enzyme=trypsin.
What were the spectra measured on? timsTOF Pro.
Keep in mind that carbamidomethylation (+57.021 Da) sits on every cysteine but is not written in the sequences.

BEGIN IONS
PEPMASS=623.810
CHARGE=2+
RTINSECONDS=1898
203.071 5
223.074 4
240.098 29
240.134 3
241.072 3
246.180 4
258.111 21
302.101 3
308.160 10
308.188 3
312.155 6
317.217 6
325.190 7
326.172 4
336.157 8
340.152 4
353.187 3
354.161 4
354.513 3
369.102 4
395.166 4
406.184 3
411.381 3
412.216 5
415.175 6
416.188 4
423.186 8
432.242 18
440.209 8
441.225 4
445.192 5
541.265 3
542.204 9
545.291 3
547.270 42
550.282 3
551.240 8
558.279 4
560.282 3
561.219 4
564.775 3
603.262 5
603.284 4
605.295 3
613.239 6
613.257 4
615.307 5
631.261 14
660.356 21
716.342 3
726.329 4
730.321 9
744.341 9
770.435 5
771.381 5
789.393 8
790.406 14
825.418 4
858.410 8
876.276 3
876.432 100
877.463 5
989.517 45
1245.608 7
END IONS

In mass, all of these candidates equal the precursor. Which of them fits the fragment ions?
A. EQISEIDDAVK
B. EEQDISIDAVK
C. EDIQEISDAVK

A fits best. The b and y ion matches total 9 for A, 3 for B and 3 for C.

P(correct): 99%
Peak assignments: y2 246.180, y3 317.217, y4 432.242, y5 547.270, y6 660.356, y7 789.393, y8 876.432, y9 989.517, b2 258.111, y7-H2O 771.381, y8-H2O 858.410, y10-H2O++ 550.282, b2-H2O 240.098, b3-H2O 353.187, b3-NH3 354.161, b4-H2O 440.209, p-NH3++ 615.307, internal-SEID 445.192